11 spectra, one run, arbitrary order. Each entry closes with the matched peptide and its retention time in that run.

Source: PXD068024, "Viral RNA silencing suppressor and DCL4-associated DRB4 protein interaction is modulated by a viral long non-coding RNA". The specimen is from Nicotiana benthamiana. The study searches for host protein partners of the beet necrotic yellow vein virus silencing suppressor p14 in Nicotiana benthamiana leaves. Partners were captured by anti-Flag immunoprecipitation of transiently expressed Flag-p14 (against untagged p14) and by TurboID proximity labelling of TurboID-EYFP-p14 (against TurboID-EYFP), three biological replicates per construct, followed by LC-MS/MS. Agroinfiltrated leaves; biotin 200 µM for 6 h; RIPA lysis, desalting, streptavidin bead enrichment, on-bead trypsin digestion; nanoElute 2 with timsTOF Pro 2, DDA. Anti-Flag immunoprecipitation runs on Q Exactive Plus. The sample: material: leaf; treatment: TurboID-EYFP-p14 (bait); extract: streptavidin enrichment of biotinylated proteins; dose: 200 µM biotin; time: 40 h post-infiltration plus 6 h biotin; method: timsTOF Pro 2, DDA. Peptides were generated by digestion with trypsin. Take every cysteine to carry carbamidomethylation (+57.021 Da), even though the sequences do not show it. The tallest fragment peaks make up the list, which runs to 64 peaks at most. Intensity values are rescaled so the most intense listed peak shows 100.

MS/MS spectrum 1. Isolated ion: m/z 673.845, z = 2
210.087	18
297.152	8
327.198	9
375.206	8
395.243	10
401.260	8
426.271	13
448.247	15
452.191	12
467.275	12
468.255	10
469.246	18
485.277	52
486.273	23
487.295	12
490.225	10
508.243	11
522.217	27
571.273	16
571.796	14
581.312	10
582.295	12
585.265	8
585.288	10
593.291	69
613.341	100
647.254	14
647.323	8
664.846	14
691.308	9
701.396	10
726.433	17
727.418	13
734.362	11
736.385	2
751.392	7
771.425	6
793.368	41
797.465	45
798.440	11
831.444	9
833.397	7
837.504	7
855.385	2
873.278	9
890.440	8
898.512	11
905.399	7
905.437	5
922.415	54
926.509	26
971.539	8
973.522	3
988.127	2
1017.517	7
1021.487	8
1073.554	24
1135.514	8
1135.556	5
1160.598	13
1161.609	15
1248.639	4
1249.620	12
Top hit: VSSFEALQPVNR (strong, 90%)
Matched peaks:
m/z 485.28: y4
m/z 613.34: y5
m/z 726.43: y6
m/z 797.47: y7
m/z 926.51: y8
m/z 1073.55: y9
m/z 1160.60: y10
m/z 734.36: b7
m/z 468.26: y4-17
m/z 571.80: y10-18^2
m/z 664.85: precursor-18^2
m/z 1161.61: y10 iso1
Elution time: 22.0 minutes

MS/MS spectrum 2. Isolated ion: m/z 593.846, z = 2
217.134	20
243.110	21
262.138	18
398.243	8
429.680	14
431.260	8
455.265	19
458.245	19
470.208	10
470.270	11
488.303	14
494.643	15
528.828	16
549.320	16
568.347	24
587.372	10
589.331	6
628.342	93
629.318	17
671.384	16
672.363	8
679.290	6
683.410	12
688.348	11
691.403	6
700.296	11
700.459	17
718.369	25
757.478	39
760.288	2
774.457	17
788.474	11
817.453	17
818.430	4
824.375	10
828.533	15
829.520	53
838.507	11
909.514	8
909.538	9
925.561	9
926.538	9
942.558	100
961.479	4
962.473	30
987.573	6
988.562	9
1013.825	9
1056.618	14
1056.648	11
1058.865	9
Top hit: MINAGIVIIDK (very strong, 99%)
Matched peaks:
m/z 262.14: y2
m/z 488.30: y4
m/z 587.37: y5
m/z 700.46: y6
m/z 757.48: y7
m/z 942.56: y9
m/z 925.56: b9
m/z 470.21: b5-17
m/z 217.13: a2
m/z 243.11: internal NAG
Elution time: 32.2 minutes

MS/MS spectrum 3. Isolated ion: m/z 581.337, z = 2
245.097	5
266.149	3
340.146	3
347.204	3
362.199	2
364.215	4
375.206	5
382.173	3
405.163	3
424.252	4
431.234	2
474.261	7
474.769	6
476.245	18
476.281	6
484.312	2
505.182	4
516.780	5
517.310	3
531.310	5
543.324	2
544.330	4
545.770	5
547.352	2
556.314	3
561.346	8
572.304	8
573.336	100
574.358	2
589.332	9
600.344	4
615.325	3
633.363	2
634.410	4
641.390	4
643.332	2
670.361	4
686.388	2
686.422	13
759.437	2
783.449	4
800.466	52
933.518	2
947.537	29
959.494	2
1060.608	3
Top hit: TLFNLPSTIR (very strong, 99%)
Matched peaks:
m/z 476.28: y4
m/z 573.34: y5
m/z 686.42: y6
m/z 800.47: y7
m/z 947.54: y8
m/z 474.26: y8^2
m/z 1060.61: y9
m/z 476.25: b4
m/z 589.33: b5
m/z 686.39: b6
m/z 556.31: y5-17
m/z 783.45: y7-17
m/z 572.30: b5-17
Elution time: 37.1 minutes

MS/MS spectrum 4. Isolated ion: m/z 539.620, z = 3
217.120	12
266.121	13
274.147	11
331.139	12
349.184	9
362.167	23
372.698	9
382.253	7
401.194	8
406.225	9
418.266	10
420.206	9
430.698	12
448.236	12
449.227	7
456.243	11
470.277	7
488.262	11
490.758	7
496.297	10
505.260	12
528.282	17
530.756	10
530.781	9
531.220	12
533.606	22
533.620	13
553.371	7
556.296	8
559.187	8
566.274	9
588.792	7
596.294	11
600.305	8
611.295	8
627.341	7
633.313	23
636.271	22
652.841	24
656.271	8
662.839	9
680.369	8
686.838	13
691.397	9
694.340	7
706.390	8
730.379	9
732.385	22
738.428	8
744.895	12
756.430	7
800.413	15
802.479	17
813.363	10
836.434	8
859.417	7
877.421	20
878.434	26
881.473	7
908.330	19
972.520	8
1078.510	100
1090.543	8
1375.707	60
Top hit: QLALTDDKVVNGESK (very strong, 99%)
Matched peaks:
m/z 420.21: y4
m/z 633.31: y6
m/z 732.39: y7
m/z 488.26: y9^2
m/z 1090.54: y10
m/z 596.29: y11^2
m/z 652.84: y12^2
m/z 1375.71: y13
m/z 744.90: y14^2
m/z 217.12: y2-17
m/z 533.62: precursor-18^3
Elution time: 14.7 minutes

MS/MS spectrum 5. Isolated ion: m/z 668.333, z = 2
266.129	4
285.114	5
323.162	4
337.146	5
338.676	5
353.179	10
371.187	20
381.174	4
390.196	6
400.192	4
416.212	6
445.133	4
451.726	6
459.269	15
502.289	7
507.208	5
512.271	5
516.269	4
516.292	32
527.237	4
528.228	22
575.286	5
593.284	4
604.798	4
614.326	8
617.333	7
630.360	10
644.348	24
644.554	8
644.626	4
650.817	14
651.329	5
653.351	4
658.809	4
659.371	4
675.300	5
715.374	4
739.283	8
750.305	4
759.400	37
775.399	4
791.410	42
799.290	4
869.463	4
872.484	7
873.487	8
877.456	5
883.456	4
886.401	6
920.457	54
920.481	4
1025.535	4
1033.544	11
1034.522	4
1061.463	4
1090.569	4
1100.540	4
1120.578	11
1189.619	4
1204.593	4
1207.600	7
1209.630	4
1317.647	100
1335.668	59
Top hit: QSSIEFQGNAVR (very strong, 99%)
Matched peaks:
m/z 459.27: y4
m/z 516.29: y5
m/z 644.35: y6
m/z 791.41: y7
m/z 920.46: y8
m/z 1033.54: y9
m/z 1120.58: y10
m/z 1207.60: y11
m/z 416.21: b4
m/z 451.73: y8-18^2
m/z 285.11: b3-18
m/z 527.24: b5-18
m/z 528.23: b5-17
m/z 675.30: b6-17
m/z 1335.67: precursor
Elution time: 15.0 minutes

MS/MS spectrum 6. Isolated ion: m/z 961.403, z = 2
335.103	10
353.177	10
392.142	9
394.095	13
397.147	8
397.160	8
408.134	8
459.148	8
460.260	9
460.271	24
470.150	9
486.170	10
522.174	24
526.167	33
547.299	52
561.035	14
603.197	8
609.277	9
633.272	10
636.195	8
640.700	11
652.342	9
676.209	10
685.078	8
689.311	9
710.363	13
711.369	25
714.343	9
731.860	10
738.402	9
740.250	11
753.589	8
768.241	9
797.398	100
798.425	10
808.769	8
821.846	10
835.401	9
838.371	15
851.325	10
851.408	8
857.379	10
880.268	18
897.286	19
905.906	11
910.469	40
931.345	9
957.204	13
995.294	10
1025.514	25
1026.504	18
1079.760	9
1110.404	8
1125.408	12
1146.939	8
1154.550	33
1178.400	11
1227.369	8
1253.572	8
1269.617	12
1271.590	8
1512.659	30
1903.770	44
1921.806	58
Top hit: DMYDENEDISYSWVR (very strong, 99%)
Matched peaks:
m/z 460.27: y3
m/z 547.30: y4
m/z 710.36: y5
m/z 797.40: y6
m/z 910.47: y7
m/z 1025.51: y8
m/z 1154.55: y9
m/z 1512.66: y12
m/z 838.37: y13^2
m/z 768.24: b6
m/z 897.29: b7
m/z 1125.41: b9
m/z 636.20: b5-18
m/z 880.27: b7-17
m/z 995.29: b8-17
m/z 1921.81: precursor
Elution time: 32.0 minutes

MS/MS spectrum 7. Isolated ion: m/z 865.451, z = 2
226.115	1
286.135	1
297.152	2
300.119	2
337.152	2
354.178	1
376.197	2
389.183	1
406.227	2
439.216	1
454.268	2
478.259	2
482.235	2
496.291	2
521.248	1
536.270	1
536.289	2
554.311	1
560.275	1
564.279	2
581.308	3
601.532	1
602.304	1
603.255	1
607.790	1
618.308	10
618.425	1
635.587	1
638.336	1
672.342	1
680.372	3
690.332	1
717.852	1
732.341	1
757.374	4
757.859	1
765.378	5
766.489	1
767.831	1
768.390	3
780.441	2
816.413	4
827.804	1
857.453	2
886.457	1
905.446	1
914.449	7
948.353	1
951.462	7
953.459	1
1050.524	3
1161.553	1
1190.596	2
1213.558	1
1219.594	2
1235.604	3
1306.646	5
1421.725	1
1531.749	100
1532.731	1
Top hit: VVPQAGQVWFPDSATK (very strong, 99%)
Matched peaks:
m/z 406.23: y4
m/z 618.31: y6
m/z 765.38: y7
m/z 951.46: y8
m/z 1050.52: y9
m/z 1235.60: y11
m/z 1306.65: y12
m/z 717.85: y13^2
m/z 1531.75: y14
m/z 680.37: b7
m/z 1161.55: y10-17
m/z 757.37: y14-18^2
m/z 757.86: y14-17^2
m/z 478.26: b5-17
m/z 300.12: internal PDS
m/z 354.18: internal PQAG
m/z 482.24: internal PQAGQ
Elution time: 30.5 minutes

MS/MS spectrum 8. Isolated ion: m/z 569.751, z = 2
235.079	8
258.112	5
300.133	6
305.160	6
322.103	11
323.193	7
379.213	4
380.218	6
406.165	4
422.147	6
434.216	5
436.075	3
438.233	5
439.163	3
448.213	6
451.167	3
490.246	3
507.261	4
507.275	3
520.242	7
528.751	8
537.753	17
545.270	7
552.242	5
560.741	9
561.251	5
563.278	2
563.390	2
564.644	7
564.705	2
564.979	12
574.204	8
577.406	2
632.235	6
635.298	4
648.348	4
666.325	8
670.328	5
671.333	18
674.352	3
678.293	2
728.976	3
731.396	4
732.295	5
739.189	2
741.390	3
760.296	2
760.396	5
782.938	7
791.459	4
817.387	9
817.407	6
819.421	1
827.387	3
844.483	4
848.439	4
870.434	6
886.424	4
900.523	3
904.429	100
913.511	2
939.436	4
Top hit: SM[Oxidation]SFYQGFR (very strong, 99%)
Matched peaks:
m/z 379.21: y3
m/z 507.26: y4
m/z 670.33: y5
m/z 817.41: y6
m/z 904.43: y7
m/z 235.08: b2
m/z 322.10: b3
m/z 632.24: b5
m/z 760.30: b6
m/z 305.16: y2-17
m/z 490.25: y4-17
m/z 886.42: y7-18
m/z 451.17: b4-18
m/z 537.75: precursor-64^2
m/z 560.74: precursor-18^2
Elution time: 19.5 minutes

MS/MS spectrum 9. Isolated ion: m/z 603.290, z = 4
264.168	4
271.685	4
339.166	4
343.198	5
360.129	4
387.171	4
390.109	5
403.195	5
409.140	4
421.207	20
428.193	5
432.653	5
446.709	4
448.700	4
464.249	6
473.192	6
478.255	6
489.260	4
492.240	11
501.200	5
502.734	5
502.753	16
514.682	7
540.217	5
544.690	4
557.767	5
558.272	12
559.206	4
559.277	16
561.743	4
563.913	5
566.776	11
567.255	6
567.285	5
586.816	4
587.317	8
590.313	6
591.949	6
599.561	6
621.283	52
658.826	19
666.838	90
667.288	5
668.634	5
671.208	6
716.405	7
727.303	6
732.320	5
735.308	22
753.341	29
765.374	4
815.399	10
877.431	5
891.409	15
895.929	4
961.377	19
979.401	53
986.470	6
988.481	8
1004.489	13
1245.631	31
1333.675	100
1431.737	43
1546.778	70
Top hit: KYEAEDQDVSLQLSEQDREK (very strong, 99%)
Matched peaks:
m/z 891.41: y7
m/z 1004.49: y8
m/z 502.75: y8^2
m/z 566.78: y9^2
m/z 1245.63: y10
m/z 666.84: y11^2
m/z 1431.74: y12
m/z 1546.78: y13
m/z 421.21: b3
m/z 492.24: b4
m/z 621.28: b5
m/z 979.40: b8
m/z 557.77: y9-18^2
m/z 558.27: y9-17^2
m/z 765.37: y13-17^2
m/z 986.47: y17-18^2
m/z 403.20: b3-18
m/z 961.38: b8-18
m/z 264.17: a2
m/z 464.25: a4
Elution time: 14.0 minutes

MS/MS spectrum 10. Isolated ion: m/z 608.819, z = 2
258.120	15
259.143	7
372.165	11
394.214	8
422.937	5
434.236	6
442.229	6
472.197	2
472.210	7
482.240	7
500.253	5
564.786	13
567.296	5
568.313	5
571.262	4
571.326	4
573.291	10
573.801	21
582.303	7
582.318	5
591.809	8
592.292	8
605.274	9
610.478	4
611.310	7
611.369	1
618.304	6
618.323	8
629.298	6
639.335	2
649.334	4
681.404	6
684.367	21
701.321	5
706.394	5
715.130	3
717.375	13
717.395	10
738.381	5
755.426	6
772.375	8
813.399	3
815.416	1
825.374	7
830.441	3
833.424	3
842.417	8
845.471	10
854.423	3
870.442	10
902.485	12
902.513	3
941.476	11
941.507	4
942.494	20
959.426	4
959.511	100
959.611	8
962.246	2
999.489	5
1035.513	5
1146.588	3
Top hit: AWGGKVENVEK (very strong, 99%)
Matched peaks:
m/z 618.30: y5
m/z 717.38: y6
m/z 845.47: y7
m/z 902.49: y8
m/z 959.51: y9
m/z 573.29: y10^2
m/z 258.12: b2
m/z 372.17: b4
m/z 500.25: b5
m/z 842.42: b8
m/z 941.48: b9
m/z 941.51: y9-18
m/z 942.49: y9-17
m/z 564.79: y10-17^2
m/z 482.24: b5-18
m/z 582.30: b6-17
m/z 825.37: b8-17
m/z 442.23: internal VENV
m/z 472.20: internal ENVE
Elution time: 10.1 minutes

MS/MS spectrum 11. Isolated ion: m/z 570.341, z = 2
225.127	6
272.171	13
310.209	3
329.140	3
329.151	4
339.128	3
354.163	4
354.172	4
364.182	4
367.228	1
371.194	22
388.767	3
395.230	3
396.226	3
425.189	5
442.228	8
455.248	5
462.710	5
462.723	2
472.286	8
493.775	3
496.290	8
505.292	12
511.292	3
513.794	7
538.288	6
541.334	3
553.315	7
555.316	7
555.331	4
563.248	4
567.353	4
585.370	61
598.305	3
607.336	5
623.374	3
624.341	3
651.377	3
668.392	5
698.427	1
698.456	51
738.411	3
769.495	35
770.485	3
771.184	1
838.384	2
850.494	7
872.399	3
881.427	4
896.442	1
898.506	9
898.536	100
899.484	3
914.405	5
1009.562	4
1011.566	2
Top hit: LQEAILSIPR (very strong, 99%)
Matched peaks:
m/z 272.17: y2
m/z 472.29: y4
m/z 585.37: y5
m/z 698.46: y6
m/z 769.50: y7
m/z 898.54: y8
m/z 513.79: y9^2
m/z 371.19: b3
m/z 442.23: b4
m/z 555.32: b5
m/z 668.39: b6
m/z 567.35: y5-18
m/z 1009.56: y9-17
m/z 505.29: y9-17^2
m/z 225.13: b2-17
m/z 354.16: b3-17
m/z 538.29: b5-17
m/z 651.38: b6-17
m/z 738.41: b7-17
m/z 850.49: b8-18
Elution time: 30.1 minutes